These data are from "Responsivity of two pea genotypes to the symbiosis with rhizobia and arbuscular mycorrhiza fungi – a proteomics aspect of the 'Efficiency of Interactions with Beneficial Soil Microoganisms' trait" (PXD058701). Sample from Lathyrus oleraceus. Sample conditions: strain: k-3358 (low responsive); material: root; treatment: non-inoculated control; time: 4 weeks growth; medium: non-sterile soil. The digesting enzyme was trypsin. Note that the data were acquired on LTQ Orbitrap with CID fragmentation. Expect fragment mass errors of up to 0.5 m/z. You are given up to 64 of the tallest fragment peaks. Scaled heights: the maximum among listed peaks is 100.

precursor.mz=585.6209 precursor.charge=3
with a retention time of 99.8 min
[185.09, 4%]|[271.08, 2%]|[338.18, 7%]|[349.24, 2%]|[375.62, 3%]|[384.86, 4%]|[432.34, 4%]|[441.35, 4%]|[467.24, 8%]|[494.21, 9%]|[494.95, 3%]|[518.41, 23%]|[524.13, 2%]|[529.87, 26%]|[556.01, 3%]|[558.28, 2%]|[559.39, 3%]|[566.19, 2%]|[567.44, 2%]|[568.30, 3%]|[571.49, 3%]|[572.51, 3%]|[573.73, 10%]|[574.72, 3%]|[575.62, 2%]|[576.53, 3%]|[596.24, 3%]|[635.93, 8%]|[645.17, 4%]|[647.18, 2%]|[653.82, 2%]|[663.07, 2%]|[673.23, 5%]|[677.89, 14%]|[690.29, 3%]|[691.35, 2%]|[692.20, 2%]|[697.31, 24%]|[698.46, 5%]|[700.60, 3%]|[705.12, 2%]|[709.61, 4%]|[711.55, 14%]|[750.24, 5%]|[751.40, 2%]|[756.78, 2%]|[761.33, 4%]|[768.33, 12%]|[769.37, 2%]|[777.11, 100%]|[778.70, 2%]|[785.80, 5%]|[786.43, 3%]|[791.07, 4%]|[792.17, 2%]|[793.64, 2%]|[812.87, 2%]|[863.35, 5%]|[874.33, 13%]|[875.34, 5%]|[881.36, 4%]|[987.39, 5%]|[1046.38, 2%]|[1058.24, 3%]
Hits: {"ALMDQMAIIATEEYR": "almost certain, 99%"}
Mods: none | Chemical formula: C75H123N19O25S2 | Precursor mass error: +1.7 ppm | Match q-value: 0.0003 | Precursor neutral mass: 1753.841 Da | Residues the ladder does not order: A1-L2, M3-D4, Y14-R15
Interpreted peaks: 185.09 -> b2; 338.18 -> y2; 349.24 -> y5(2+); 441.35 -> y7(2+); 467.24 -> y3; 494.21 -> b9(2+); 529.87 -> b10(2+); 559.39 -> b5; 596.24 -> y4; 663.07 -> y11(2+); 673.23 -> b6-NH3; 690.29 -> b6; 697.31 -> y5; 698.46 -> y5 13C; 711.55 -> y12-H2O(2+); 761.33 -> b7; 768.33 -> y6; 769.37 -> y6 13C; 777.11 -> y13-H2O(2+); 785.80 -> y13(2+); 874.33 -> b8; 875.34 -> b8 13C; 881.36 -> y7; 987.39 -> b9